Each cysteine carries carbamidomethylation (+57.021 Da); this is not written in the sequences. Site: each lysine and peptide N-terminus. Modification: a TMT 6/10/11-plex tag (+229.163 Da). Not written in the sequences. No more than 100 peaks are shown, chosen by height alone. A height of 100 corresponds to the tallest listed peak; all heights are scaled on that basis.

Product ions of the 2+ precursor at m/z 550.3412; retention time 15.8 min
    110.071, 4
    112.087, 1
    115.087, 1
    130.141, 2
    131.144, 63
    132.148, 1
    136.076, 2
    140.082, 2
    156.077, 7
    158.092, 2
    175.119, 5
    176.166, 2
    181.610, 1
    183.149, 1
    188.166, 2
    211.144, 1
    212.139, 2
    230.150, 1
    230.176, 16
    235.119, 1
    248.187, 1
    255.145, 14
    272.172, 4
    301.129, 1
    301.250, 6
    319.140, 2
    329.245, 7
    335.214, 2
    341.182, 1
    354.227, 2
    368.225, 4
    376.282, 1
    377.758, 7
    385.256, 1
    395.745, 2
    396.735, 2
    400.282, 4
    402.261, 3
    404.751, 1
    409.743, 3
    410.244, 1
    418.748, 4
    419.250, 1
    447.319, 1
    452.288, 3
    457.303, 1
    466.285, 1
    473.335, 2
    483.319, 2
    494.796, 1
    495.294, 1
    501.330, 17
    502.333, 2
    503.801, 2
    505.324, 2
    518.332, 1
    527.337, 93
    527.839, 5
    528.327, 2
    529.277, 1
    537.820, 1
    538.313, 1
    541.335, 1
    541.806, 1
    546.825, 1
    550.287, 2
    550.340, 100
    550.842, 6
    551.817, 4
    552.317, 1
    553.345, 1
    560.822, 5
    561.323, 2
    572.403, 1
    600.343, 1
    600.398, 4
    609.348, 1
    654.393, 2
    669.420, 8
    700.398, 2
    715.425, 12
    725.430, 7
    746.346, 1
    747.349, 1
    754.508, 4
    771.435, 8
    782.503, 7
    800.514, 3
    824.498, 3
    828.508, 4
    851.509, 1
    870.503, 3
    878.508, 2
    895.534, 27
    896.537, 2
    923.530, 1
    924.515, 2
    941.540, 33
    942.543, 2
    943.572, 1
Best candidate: VATVS[+27.9949]LPR
ID confidence: good, 90%
Other contenders: none found
Modified residues: formylation on S5
Elemental formula: C46[13C]4H87N12[15N]O14
Calculated monoisotopic mass: 1098.6600 Da
Mass error: +7.1 ppm
Intensity explained: 46%
Observed mass: 1098.668 Da
Peak annotations:
550.340 → p^2
131.144 → reporter
501.330 → b3
255.145 → y2-17
715.425 → b5
771.435 → y7
329.245 → b1
301.250 → a1
550.842 → p^2 iso1
175.119 → y1
400.282 → b2
828.508 → b6
368.225 → y3-17
272.172 → y2
600.398 → b4
800.514 → a6
473.335 → a3
700.398 → y6
158.092 → y1-17
483.319 → b3-18
130.141 → reporter
502.333 → b3 iso1
541.335 → p-18^2
385.256 → y3
112.087 → R-17 immonium
572.403 → a4
132.148 → reporter iso1

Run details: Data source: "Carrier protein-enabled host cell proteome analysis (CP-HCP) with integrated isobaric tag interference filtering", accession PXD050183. The biological source of the sample is Escherichia coli. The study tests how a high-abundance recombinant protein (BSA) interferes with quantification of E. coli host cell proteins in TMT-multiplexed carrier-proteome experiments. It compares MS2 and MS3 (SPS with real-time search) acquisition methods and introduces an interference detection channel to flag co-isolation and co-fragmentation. Sample conditions: strain: DH5-alpha; material: cell lysate digest; medium: LB broth. The digesting enzyme was trypsin. Mass spectrometer: Orbitrap Fusion. Fragmentation method: HCD.